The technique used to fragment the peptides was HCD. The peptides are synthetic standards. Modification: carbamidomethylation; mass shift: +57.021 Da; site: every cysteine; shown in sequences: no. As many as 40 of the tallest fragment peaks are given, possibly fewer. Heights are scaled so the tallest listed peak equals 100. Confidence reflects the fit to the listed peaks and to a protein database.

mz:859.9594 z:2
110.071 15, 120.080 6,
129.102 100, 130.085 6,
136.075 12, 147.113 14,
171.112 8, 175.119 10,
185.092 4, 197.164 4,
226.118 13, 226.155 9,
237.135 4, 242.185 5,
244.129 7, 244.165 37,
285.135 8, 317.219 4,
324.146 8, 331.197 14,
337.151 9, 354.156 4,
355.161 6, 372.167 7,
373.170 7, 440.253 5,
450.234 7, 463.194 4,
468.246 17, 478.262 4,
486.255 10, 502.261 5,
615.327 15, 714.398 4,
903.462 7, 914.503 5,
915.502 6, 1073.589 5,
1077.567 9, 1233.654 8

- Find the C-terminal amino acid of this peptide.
  Lysine (K)

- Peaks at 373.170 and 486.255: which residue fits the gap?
  A difference of 113.085 is observed; it matches leucine or isoleucine (L/I), residue mass 113.084.

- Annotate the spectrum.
  y1 +K (147.113); y2 +P (244.165); y3 +S (331.197); y4 +F (478.262); y5 +H (615.327); y6 +V (714.398); y8 +SL (914.503); y9 +Y (1077.567); y11 +GV (1233.654); b3 +EDK (373.170); b4 +L (486.255); y1-H2O (129.102); y1-NH3 (130.085); y2-H2O (226.155); b3-H2O (355.161); b4-H2O (468.246); internal LG (171.112); internal SP (185.092); internal VH (237.135); internal KL (242.185); internal DK (244.129); internal HF (285.135); internal HFS-H2O (354.156); internal HFS (372.167); imm(H) (110.071); imm(F) (120.080); imm(Y) (136.075)

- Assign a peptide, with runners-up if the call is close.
    EDKLGVYSLVHFSPK	99%